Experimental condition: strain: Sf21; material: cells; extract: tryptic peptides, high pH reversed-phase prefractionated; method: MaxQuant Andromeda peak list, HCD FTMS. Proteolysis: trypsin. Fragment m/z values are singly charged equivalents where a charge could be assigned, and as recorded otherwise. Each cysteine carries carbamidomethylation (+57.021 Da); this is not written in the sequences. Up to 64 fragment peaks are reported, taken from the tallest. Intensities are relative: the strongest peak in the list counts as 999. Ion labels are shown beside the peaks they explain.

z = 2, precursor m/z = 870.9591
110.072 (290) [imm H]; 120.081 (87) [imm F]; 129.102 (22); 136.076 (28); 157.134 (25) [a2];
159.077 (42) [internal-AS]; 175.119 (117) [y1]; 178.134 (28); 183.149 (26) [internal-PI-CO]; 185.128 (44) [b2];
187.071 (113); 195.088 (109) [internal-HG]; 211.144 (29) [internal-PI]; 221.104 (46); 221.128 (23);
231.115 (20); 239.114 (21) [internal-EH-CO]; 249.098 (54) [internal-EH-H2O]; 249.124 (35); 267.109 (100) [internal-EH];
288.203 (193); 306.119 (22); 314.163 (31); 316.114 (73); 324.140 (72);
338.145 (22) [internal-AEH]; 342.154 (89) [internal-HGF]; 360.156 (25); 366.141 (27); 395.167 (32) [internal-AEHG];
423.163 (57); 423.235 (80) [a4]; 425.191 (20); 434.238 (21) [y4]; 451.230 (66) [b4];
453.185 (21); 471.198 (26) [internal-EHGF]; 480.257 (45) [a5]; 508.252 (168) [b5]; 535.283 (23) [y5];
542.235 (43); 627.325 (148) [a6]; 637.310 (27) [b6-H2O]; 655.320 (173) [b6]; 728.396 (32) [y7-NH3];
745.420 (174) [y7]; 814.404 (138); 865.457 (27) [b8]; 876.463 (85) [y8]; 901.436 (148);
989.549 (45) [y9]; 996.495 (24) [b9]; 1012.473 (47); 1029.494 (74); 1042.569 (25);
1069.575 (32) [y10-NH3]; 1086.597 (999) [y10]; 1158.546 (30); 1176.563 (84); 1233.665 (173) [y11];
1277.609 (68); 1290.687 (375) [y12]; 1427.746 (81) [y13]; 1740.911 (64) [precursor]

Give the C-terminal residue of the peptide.
R, arginine.

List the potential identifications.
LAEHGFPIMPITASTR, probability 99%

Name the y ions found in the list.
y1, y4, y5, y7, y8, y9, y10, y11, y12 and y13.

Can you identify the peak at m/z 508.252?
m/z 508.252 represents b5, namely the first 5 residues (LAEHG), charge 1+.

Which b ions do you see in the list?
b2, b4, b5, b6, b8 and b9.